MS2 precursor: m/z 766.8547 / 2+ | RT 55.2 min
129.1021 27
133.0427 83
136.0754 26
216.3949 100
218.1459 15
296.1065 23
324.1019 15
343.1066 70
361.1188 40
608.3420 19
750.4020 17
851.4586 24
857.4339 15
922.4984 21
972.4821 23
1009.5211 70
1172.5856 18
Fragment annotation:
218.1459: y2
608.3420: y5
750.4020: y7
851.4586: y8
922.4984: y9
1009.5211: y10
1172.5856: y11
361.1188: b3
129.1021: y1-H2O
343.1066: b3-H2O
296.1065: internal C(cam)Y-CO
324.1019: internal C(cam)Y
133.0427: immonium C(cam)
136.0754: immonium Y
Sequence: EAC(cam)YSATAALNYAK (confidence 99%)
Error: -1.9 ppm
Bond coverage: 7 of 13
Neutral mass: 1531.695 Da
Residues whose order the peaks leave open: E1-C3, L10-Y12, A13-K14

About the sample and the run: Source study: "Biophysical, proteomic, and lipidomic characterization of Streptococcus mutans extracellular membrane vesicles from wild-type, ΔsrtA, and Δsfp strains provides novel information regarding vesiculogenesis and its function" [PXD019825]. Biological source: Streptococcus mutans serotype C. The sample: material: cytoplasmic membrane; medium: Terleckyj defined medium; genotype: srtA deletion. Enzymatic digestion was performed using trypsin. The instrument used was Q Exactive HF.